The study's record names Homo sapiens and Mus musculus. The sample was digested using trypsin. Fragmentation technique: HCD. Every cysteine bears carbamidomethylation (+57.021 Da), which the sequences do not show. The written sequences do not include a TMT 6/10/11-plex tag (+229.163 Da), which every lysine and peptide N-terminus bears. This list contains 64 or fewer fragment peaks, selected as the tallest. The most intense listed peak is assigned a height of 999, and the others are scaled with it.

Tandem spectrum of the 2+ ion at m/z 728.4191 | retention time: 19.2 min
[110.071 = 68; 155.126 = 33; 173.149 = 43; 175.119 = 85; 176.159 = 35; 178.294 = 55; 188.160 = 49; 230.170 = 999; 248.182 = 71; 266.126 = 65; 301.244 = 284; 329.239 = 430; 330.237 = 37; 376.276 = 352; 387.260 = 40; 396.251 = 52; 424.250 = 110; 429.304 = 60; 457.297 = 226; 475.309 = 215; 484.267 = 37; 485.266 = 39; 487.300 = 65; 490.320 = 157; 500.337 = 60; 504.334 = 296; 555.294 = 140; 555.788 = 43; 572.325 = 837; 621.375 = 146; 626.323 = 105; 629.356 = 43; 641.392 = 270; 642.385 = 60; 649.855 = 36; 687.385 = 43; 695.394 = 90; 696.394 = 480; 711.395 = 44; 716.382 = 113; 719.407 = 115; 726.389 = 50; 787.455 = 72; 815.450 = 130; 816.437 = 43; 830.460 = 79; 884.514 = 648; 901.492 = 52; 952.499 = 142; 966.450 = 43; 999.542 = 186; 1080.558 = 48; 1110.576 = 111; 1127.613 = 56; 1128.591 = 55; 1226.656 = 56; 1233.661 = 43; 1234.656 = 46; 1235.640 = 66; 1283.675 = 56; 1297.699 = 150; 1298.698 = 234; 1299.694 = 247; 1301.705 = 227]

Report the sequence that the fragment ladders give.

With m/z 728.4191 and charge 2+, the precursor has a neutral mass of 1454.824 Da.

y series read C-terminus first; origin at water plus a proton (19.018):
y1 376.276: +357.258 = K(+229.16)
y2 504.334: +128.058 = Q
y3 641.392: +137.058 = H
y(n) 884.514: +243.122 = a gap (could be R + S, in either order)
y(n) 999.542: +115.028 = a gap consistent with D
y(n) 1127.613: +128.071 = Q
Difference between MH+ and the last y ion: 328.22 = V with the terminal +229.16

b series, read from the N-terminus, starting from a proton (1.007):
b1 329.239: +328.232 = V with the terminal +229.16
b2 457.297: +128.058 = Q
b3 572.325: +115.028 = a gap consistent with D
b5 716.382: +144.057 = a gap (could be G + S, in either order)
b6 815.450: +99.068 = V
b7 952.499: +137.049 = H
b8 1080.558: +128.059 = Q
Step from the last b ion to MH+ less water: 357.26 = K(+229.16)

Putting the steps together: VQ<115.028><144.057>VHQK. This is not a full sequence.

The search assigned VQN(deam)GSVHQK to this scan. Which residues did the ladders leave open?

N(deam) accounts for the 115.028 gap (calc. 115.027).
GS accounts for the 144.057 gap (calc. 144.053).
Calculated mass 1454.825 Da; observed 1454.824 Da.

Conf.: very high
Explained peaks:
110.071,H immonium
230.170,cleaved tag
266.126,internal-HQ
301.244,a1
329.239,b1
376.276,y1
429.304,a2
457.297,b2
504.334,y2
555.294,b3-NH3
555.788,y8-NH3²⁺
572.325,b3
641.392,y3
716.382,b5
719.407,precursor-H2O²⁺
787.455,a6
815.450,b6
884.514,y6
952.499,b7
999.542,y7
1080.558,b8
1110.576,y8-NH3
1127.613,y8